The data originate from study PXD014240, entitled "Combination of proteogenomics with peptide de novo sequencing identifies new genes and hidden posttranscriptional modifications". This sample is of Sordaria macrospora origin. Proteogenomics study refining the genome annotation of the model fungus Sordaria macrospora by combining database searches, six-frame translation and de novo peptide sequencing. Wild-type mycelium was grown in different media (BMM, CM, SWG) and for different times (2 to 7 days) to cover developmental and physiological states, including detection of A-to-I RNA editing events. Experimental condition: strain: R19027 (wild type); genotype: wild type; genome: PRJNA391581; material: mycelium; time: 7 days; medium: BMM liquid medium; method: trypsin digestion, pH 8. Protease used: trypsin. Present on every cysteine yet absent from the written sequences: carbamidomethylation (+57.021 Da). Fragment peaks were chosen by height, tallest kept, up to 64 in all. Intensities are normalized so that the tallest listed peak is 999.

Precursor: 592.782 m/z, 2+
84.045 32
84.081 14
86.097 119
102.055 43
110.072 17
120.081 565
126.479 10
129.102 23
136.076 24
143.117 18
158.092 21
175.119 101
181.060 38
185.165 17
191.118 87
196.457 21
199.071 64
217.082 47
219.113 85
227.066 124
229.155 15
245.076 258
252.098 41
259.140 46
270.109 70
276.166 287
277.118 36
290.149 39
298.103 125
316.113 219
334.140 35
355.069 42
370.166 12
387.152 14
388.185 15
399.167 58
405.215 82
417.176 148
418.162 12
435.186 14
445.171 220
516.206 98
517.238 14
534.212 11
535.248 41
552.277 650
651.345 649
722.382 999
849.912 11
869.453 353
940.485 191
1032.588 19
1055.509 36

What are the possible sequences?
EDAFAVFETR
Match confidence: firm, 99%

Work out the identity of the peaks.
[(722.38, "y6"), (552.28, "y4"), (651.35, "y5"), (120.08, "immonium F"), (869.45, "y7"), (276.17, "y2"), (245.08, "b2"), (445.17, "b4-H2O"), (316.11, "b3"), (940.49, "y8"), (298.10, "b3-H2O"), (227.07, "b2-H2O"), (175.12, "y1"), (516.21, "b5-H2O"), (191.12, "internal AF-CO"), (219.11, "internal AF"), (217.08, "a2"), (259.14, "y2-NH3"), (102.06, "a1"), (535.25, "y4-NH3"), (290.15, "internal AFA"), (1055.51, "y9"), (277.12, "internal FE"), (334.14, "internal DAF"), (84.05, "immonium E-H2O"), (158.09, "y1-NH3"), (388.19, "y3-NH3"), (534.21, "b5")]

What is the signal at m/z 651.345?
It is y5 at m/z 651.345: the last 5 residues (VFETR), charge 1+.

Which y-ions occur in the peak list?
y1, y2, y4, y5, y6, y7, y8 and y9.